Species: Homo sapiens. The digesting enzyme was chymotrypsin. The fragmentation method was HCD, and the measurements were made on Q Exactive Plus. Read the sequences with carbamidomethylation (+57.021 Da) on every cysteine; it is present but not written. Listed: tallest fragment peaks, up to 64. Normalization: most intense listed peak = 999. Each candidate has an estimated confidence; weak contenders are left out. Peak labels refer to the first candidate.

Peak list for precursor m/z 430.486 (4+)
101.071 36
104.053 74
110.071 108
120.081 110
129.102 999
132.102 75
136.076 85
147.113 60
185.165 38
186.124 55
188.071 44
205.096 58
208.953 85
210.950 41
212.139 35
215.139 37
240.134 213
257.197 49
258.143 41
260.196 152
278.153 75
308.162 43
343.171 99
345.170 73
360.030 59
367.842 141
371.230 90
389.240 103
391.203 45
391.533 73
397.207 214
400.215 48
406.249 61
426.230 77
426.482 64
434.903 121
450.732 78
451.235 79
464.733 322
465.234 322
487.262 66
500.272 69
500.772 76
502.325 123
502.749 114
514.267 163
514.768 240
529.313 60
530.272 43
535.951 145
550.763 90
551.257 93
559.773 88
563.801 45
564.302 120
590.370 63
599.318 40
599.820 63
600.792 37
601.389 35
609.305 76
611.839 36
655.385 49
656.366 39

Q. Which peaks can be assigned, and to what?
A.
y1	132.102
y2	260.196
y3	389.240
y4	502.325
y5	601.389
b4	487.262
b5++	308.162
b8++	502.749
b9++	559.773
b10++	609.305
y3-H2O	371.230
b9-H2O++	550.763
b9-NH3++	551.257
b10-NH3++	600.792
precursor-NH3++++	426.230
immonium Q	101.071
precursor-NH3++++ M+1	426.482

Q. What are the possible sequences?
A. SDRKQTCKNVLEKL
Estimated probability: 99%

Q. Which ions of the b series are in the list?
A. b4, b5, b8, b9 and b10.

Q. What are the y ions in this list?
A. y1, y2, y3, y4 and y5.

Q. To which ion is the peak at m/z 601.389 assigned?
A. The peak at m/z 601.389 is the ion y5, which here means the last 5 residues (VLEKL), charge 1+.